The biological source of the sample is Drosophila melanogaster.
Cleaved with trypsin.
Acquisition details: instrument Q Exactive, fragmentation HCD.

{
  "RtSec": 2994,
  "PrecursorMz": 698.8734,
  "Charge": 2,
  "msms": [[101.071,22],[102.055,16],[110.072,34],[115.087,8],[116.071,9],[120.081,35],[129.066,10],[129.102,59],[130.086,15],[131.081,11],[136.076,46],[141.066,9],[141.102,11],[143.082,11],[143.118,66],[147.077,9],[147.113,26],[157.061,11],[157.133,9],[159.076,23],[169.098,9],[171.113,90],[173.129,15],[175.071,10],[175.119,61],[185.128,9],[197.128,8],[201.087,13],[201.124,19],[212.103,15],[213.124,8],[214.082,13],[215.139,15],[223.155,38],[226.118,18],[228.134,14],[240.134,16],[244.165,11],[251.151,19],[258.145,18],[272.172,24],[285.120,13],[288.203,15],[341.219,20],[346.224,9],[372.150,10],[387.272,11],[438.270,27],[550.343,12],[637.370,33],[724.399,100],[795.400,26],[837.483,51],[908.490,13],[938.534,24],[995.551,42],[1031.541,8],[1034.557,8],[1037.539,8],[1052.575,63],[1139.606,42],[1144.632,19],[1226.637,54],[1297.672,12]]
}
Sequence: VASSGGTLSSYVIR - near certain
Chemical formula: C60H101N17O21 | Bonds covered: 12 of 13 | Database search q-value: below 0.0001 | Organism: Drosophila melanogaster | Order not fixed by the main ion series: S10-Y11
Peaks accounted for: 724.399: y6 | 171.113: b2 | 143.118: a2 | 1052.575: y10 | 175.119: y1 | 1226.637: y12 | 837.483: y7 | 136.076: imm. Y | 995.551: y9 | 1139.606: y11 | 637.370: y5 | 938.534: y8 | 159.076: int(AS) | 201.124: int(LS) | 258.145: b3 | 240.134: b3-H2O | 288.203: y2 | 173.129: int(LS-CO) | 215.139: int(TL) | 1297.672: y13 | 157.061: int(SS-H2O) | 131.081: int(AS-CO) | 387.272: y3 | 175.071: int(SS) | 147.077: int(SS-CO) | 141.066: int(AS-H2O) | 1034.557: y10-H2O | 197.128: int(TL-H2O)